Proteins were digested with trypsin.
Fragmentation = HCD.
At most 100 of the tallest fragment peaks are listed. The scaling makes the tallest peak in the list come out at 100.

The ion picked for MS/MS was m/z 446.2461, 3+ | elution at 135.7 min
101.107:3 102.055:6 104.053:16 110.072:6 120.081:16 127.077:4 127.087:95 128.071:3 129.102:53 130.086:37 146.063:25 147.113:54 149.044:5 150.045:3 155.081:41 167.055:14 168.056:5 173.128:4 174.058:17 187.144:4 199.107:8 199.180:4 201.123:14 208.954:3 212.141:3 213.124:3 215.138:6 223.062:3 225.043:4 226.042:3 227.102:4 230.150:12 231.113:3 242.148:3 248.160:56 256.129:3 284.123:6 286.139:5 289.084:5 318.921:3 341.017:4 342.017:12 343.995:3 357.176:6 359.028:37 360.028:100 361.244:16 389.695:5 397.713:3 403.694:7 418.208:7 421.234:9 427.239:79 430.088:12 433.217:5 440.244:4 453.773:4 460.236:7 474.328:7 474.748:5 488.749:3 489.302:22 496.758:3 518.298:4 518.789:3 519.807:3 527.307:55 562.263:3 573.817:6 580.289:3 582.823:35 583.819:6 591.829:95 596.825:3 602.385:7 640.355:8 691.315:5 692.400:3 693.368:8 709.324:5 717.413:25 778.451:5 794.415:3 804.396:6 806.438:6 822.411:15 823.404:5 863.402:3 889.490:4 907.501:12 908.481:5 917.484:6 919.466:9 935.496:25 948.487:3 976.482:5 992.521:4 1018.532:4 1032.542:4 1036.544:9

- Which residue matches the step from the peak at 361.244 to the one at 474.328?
  Measured gap 113.084 versus residue mass 113.084: a match to leucine or isoleucine (L/I).

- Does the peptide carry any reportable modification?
  Modifications to report: none.

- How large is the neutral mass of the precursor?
  With 1.00728 as the proton mass, (m/z − 1.00728) × 3 = 1335.716 Da.

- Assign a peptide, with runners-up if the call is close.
  GPEFREFLLTK (confidence 0.99)

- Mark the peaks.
  101.107 [immonium K], 102.055 [immonium E], 120.081 [immonium F], 127.087 [a2], 129.102 [y1-H2O], 130.086 [y1-NH3], 147.113 [y1], 155.081 [b2], 187.144 [internal LT-CO], 199.107 [internal PE-CO], 215.138 [internal LT], 227.102 [internal PE], 230.150 [y2-H2O], 248.160 [y2], 256.129 [a3], 284.123 [b3], 361.244 [y3], 427.239 [y10^3], 433.217 [internal EFR], 440.244 [parent-H2O^3], 453.773 [y7^2], 474.328 [y4], 488.749 [b8^2], 518.298 [y8-H2O^2], 518.789 [y8-NH3^2], 527.307 [y8^2], 562.263 [internal EFRE], 580.289 [internal FREF], 582.823 [y9-H2O^2], 591.829 [y9^2], 640.355 [y10^2], 863.402 [b7], 948.487 [a8], 976.482 [b8]